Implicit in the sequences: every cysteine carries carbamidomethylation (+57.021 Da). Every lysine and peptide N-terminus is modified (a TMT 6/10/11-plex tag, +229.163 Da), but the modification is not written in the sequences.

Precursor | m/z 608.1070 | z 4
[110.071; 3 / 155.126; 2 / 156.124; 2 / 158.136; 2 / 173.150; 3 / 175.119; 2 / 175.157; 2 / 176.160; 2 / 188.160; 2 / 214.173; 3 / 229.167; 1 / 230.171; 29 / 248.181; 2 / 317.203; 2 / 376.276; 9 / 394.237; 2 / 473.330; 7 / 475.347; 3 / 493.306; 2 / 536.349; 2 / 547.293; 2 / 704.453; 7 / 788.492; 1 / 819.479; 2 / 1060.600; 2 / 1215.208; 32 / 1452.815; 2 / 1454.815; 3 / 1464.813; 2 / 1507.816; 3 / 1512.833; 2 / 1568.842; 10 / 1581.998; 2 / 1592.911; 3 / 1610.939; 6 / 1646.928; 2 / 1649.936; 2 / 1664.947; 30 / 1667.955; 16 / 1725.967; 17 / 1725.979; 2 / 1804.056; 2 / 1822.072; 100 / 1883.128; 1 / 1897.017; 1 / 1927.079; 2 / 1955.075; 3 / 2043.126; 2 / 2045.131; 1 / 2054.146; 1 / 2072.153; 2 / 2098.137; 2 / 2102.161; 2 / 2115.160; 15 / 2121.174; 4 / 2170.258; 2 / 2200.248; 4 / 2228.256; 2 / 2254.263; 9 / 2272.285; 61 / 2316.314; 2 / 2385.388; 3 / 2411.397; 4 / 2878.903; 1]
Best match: STEYKAKDDTQVK (90%)
Monoisotopic mass: 2428.3985 Da
Backbone bonds with an ion: 6 of 12
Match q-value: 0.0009
Matched peaks:
* 230.171 = cleaved tag
* 317.203 = b1
* 376.276 = y1
* 475.347 = y2
* 547.293 = b3
* 704.453 = y4
* 819.479 = y5
* 1215.208 = parent^2+
* 1610.939 = b8
* 1725.967 = b9
* 1883.128 = y10
* 1927.079 = a11
* 1955.075 = b11
* 2054.146 = b12

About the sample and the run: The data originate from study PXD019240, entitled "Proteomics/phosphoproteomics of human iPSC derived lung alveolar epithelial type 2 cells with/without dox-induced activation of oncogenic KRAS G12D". The origin of the sample is Homo sapiens. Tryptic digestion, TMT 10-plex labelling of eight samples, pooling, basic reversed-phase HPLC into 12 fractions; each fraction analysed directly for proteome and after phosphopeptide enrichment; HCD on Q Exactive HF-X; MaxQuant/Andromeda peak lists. Recorded for this sample: strain: iPSC line with NKX2-1 GFP and SFTPC tdTomato reporters; material: iPSC-derived alveolar epithelial type 2 cells; genotype: doxycycline-inducible KRAS G12D in AAVS1; extract: whole proteome; tmt mix: doxycycline vs vehicle. Proteolysis was carried out with trypsin. Data acquired on Q Exactive HF-X. Fragment m/z values are singly charged equivalents where a charge could be assigned, and as recorded otherwise.